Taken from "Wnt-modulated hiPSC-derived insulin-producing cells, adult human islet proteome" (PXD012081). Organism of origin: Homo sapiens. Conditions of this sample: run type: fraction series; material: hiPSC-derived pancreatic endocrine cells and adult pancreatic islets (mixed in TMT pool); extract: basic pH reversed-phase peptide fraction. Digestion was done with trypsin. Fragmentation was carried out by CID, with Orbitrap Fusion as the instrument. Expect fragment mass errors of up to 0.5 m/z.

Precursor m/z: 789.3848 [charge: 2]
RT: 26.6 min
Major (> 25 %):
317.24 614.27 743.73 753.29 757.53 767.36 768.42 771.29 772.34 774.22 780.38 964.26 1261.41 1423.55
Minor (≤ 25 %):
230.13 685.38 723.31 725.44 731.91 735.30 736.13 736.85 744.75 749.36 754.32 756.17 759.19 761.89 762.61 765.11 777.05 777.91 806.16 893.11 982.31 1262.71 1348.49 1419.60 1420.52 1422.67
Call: (tmt)-SPAEASPIC(cam)TC(cam)R - good
Modifications: a TMT 6/10/11-plex tag on the N-terminus, carbamidomethylation on C9 and carbamidomethylation on C11; Calculated mass: 1576.7541 Da; Precursor mass error: +0.6 ppm; Share of listed intensity explained: 31%; Cleavages seen: 5 of 11
Assigned peaks:
m/z 317.24: b1+
m/z 614.27: b4+
m/z 685.38: b5+
m/z 780.38: precursor-H2O++
m/z 806.16: y6+
m/z 893.11: y7+
m/z 964.26: y8+
m/z 982.31: b8+
m/z 1261.41: y11+